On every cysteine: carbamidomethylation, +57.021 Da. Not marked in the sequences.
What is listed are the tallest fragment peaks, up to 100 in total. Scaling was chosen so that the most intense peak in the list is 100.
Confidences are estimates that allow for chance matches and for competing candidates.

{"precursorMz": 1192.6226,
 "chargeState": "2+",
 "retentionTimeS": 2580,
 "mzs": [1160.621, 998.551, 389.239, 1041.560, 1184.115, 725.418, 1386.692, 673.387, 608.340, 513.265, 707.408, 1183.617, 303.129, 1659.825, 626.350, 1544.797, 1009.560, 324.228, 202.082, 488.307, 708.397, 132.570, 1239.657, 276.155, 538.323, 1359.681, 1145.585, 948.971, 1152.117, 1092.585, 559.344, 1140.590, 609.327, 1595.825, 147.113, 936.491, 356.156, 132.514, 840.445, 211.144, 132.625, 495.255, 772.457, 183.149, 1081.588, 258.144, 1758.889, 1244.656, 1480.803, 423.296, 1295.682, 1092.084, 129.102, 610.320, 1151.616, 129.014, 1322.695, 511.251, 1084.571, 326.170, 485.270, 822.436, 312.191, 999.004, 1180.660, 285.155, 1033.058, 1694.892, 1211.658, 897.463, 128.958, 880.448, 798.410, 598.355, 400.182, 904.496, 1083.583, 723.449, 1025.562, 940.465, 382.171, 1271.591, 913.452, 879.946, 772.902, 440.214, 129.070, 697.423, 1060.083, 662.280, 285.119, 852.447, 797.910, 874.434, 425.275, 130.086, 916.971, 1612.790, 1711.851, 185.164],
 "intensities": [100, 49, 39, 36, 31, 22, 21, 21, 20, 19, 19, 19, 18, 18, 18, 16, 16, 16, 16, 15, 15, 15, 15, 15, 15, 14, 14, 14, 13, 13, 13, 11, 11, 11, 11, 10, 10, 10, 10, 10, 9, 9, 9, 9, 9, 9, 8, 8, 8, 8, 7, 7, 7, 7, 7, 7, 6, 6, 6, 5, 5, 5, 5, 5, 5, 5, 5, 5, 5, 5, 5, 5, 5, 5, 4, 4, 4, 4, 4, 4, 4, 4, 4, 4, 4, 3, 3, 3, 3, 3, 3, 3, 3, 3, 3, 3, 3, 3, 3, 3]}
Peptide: SNTPILVDGKDVM(ox)PEVNAVLEK
Probability correct: 0.50
Other contenders: SNTPIIVDGKDVM(ox)PEVNAVLEK 0.50
Measured neutral mass: 2383.231 Da
Peak annotations for the leading candidate:
y1+: 147.11
y2+: 276.16
y3+: 389.24
y4+: 488.31
y5+: 559.34
y6+: 673.39
y7+: 772.46
y9+: 998.55
y10+: 1145.59
y11+: 1244.66
y12+: 1359.68
y14+: 1544.80
y14++: 772.90
y15+: 1659.83
y16+: 1758.89
y16++: 879.95
y17++: 936.49
y19++: 1041.56
y20++: 1092.08
b2+: 202.08
b3+: 303.13
b4+: 400.18
b5+: 513.27
b6+: 626.35
b7+: 725.42
b8+: 840.45
b9+: 897.46
b10+: 1025.56
b11+: 1140.59
b12+: 1239.66
b13+: 1386.69
b15+: 1612.79
b16+: 1711.85
b17++: 913.45
b18++: 948.97
y1-H2O+: 129.10
y1-NH3+: 130.09
y2-H2O+: 258.14
y10-CH4SO+: 1081.59
y11-CH4SO+: 1180.66
y12-CH4SO+: 1295.68
y14-CH4SO+: 1480.80
y15-CH4SO+: 1595.83
y16-CH4SO+: 1694.89
y17-CH4SO++: 904.50
y19-CH4SO++: 1009.56
y20-CH4SO++: 1060.08
b3-H2O+: 285.12
b4-H2O+: 382.17
b5-H2O+: 495.26
b6-H2O+: 608.34
b6-NH3+: 609.33
b7-H2O+: 707.41
b7-NH3+: 708.40
b8-H2O+: 822.44
b9-NH3+: 880.45
b13-CH4SO+: 1322.70
b18-NH3++: 940.47
a5+: 485.27
a6+: 598.36
a7+: 697.42
a12+: 1211.66
parent-CH4SO++: 1160.62
parent-H2O++: 1183.62
parent-NH3++: 1184.12
int(PI-CO): 183.15
int(PI): 211.14
int(VNA): 285.16
int(TPI): 312.19
int(PIL): 324.23
int(PEV): 326.17
int(PILV): 423.30
int(TPIL): 425.28
int(PEVN): 440.21
int(PEVNA): 511.25
int(PILVD): 538.32
int(PEVNAV): 610.32
y20++ M+1: 1092.59

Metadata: Digested with trypsin. The measurements used Orbitrap Exploris 480 as the mass spectrometer and HCD for fragmentation.